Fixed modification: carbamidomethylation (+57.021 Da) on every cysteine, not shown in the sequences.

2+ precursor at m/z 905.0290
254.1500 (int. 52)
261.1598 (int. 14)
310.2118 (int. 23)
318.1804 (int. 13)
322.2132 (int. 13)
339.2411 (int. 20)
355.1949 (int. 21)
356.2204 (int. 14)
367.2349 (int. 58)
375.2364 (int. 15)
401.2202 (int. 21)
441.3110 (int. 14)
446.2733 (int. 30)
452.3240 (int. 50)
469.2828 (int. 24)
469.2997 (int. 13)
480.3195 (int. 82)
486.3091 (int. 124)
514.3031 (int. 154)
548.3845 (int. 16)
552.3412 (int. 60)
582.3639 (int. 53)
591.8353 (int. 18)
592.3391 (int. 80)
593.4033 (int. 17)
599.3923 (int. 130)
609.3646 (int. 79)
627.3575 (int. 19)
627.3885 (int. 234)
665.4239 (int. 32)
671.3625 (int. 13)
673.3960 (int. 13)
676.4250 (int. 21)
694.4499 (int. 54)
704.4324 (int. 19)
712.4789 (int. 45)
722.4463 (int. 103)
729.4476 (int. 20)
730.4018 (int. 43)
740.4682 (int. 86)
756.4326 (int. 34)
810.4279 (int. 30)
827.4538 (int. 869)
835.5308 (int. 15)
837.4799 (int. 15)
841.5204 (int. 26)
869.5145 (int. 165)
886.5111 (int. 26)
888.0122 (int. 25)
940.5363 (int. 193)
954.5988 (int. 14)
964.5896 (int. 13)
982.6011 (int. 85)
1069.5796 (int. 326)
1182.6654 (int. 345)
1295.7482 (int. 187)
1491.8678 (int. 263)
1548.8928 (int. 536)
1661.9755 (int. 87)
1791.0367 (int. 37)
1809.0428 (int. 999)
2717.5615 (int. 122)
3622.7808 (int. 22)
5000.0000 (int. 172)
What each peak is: 375.2364: y3 +SLR; 446.2733: y4 +A; 730.4018: y6 +HF; 827.4538: y7 +P; 940.5363: y8 +I; 1069.5796: y9 +E; 1182.6654: y10 +L; 591.8353: y10 2+; 1295.7482: y11 +I; 1491.8678: y13 +PV; 1548.8928: y14 +G; 1661.9755: y15 +L; 261.1598: b2 +FL; 318.1804: b3 +G; 514.3031: b5 +PV; 627.3885: b6 +I; 740.4682: b7 +L; 869.5145: b8 +E; 982.6011: b9 +I; 810.4279: y7-NH3; 964.5896: b9-H2O; 486.3091: a5; 599.3923: a6; 712.4789: a7; 841.5204: a8; 954.5988: a9; 1809.0428: prec; 254.1500: GPV internal; 310.2118: PVI internal; 356.2204: ILE internal; 367.2349: LGPV internal; 469.2997: ILEI internal; 552.3412: PVILE internal; 665.4239: PVILEI internal
Candidate peptides:
1. FLGPVILEIPHFASLR - very high, 99%
Modified residues: none
Elemental formula: C88H137N21O20
Intensity explained: 81%
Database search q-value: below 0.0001
Precursor neutral mass: 1808.043 Da
Order not shown by the fragments: P4-V5, H11-F12, S14-R16

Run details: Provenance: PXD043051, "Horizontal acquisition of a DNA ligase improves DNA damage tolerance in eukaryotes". Taxon: Adineta vaga. The sample: material: whole animal soluble protein extract. Proteolysis: trypsin. The instrument was timsTOF Pro.